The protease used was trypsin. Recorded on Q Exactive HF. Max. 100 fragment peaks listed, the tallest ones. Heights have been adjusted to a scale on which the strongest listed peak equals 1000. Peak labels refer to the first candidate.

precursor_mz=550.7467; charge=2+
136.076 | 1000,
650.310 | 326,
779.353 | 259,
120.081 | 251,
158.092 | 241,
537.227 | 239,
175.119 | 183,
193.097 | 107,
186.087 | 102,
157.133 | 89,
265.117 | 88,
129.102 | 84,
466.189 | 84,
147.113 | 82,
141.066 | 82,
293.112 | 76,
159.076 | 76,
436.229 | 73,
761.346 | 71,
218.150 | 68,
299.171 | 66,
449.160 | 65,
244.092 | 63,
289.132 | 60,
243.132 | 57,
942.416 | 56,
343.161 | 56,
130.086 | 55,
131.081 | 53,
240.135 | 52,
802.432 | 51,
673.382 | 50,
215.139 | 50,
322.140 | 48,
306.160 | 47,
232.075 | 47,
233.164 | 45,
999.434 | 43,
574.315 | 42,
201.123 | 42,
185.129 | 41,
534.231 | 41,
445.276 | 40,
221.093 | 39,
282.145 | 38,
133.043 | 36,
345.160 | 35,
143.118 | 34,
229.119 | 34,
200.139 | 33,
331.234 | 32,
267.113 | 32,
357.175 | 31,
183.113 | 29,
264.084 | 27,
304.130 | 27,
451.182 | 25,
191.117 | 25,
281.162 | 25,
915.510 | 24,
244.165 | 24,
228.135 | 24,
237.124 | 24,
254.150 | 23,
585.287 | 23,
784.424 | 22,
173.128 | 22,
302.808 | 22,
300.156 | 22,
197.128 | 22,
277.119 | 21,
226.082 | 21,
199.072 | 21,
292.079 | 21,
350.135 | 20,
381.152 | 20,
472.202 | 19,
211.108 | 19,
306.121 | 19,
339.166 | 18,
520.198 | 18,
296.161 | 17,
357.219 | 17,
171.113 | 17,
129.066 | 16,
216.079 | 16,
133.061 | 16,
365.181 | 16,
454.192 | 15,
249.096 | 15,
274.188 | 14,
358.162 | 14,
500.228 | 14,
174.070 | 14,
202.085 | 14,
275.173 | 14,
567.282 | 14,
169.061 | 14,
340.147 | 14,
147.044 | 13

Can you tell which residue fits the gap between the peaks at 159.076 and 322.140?
A residue mass of 163.063, that of tyrosine (Y), matches the observed gap of 163.064.

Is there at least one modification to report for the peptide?
The answer is yes: carbamidomethylation on C7.

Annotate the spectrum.
y1 +R: 175.119
y2 +M: 306.160
y3 +C[+57.0215]: 466.189
y4 +A: 537.227
y5 +L: 650.310
y6 +E: 779.353
y7 +Y: 942.416
y8 +G: 999.434
y8^2: 500.228
b2 +TG: 159.076
b3 +Y: 322.140
b4 +E: 451.182
y1-NH3: 158.092
y2-NH3: 289.132
y3-NH3: 449.160
y4-NH3: 520.198
y6-H2O: 761.346
b2-H2O: 141.066
b3-H2O: 304.130
a2: 131.081
int LA-CO: 157.133
int LA: 185.129
int GY-CO: 193.097
int EL-CO: 215.139
int GY: 221.093
int AC[+57.0215]: 232.075
int EL: 243.132
int C[+57.0215]M-CO: 264.084
int YE-CO: 265.117
int C[+57.0215]M: 292.079
int YE: 293.112
int LAC[+57.0215]: 345.160
int GYE: 350.135
immonium C(cam): 133.043
immonium Y: 136.076

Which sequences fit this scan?
#1 TGYELAC[+57.0215]MR [high, 99%]
Looks chimeric with: NALEVENIAK, 2+, precursor 550.80. Ions: y1 147.113, b2 186.087, y2 218.150, b3 299.171, y3 331.234, y4 445.276, y5 574.315, y7 802.432, y8 915.510